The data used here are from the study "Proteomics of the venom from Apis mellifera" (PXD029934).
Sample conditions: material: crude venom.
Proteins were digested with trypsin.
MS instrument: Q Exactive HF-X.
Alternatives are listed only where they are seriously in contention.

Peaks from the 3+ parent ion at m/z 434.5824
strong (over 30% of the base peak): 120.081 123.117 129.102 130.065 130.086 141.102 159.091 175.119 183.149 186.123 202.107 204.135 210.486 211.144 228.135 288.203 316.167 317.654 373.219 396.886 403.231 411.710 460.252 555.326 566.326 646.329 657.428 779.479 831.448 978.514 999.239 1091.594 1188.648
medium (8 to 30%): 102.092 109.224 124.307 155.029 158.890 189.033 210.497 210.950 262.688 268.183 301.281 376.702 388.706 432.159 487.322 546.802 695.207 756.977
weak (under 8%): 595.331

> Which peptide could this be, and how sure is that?
IPLFK[+57.0215]WSPTR (fairly high, 90%)

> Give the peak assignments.
1188.648 = y9; 460.252 = y4; 646.329 = y5; 831.448 = y6; 1091.594 = y8; 120.081 = immonium F; 978.514 = y7; 183.149 = a2; 373.219 = y3; 396.886 = y9+++; 211.144 = b2; 175.119 = y1; 159.091 = immonium W